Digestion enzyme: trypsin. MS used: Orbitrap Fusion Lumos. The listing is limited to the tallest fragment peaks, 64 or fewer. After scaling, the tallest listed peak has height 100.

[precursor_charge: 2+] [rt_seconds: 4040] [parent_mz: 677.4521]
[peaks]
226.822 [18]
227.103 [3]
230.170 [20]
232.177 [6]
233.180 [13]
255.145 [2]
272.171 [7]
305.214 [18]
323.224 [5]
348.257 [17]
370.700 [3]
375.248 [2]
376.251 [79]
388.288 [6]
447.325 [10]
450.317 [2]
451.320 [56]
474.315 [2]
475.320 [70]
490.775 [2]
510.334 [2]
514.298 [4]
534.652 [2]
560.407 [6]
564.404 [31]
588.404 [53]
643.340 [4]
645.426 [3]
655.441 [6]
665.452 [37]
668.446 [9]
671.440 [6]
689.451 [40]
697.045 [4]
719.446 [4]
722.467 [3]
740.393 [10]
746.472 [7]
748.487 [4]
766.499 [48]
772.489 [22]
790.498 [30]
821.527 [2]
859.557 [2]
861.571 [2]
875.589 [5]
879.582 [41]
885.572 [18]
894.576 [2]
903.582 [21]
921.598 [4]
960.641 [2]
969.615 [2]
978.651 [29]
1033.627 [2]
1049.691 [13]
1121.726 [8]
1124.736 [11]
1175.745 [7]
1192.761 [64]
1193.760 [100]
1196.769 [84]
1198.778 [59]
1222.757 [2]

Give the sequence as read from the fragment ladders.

The precursor is at m/z 677.4521, its charge is 2+, and its neutral mass is 1352.890 Da.

y series from the C-terminal end, starting value H2O + H+ (19.018):
y1 451.320: +432.302 = K(+304.21)
y2 564.404: +113.084 = L/I
y3 665.452: +101.048 = T
y4 766.499: +101.047 = T
y5 879.582: +113.083 = L/I
y6 978.651: +99.069 = V
What is left from the last y ion to MH+: 375.25 = A with the terminal +304.21

Reading from the N-terminal end, the b series starts at a proton (1.007):
b1 376.251: +375.244 = A with the terminal +304.21
b2 475.320: +99.069 = V
b3 588.404: +113.084 = L/I
b4 689.451: +101.047 = T
b5 790.498: +101.047 = T
b6 903.582: +113.084 = L/I
What remains between the final b ion and the whole peptide (MH+, less water)? 432.30 = K(+304.21)

The peptide comes out as (tmtpro)-AVLTTLK(tmtpro), calculated mass 1352.889 Da. Note that the steps do not separate L from I.

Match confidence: 99%
Peak assignments:
cleaved tag: 305.214
a1+: 348.257
b1+: 376.251
a2+: 447.325
y1+: 451.320
b2+: 475.320
a3+: 560.407
y2+: 564.404
b3+: 588.404
y3+: 665.452
precursor-H2O++: 668.446
b4-H2O+: 671.440
b4+: 689.451
y4-H2O+: 748.487
y4+: 766.499
b5-H2O+: 772.489
b5+: 790.498
y5-H2O+: 861.571
a6+: 875.589
y5+: 879.582
b6-H2O+: 885.572
b6+: 903.582
y6-H2O+: 960.641
y6+: 978.651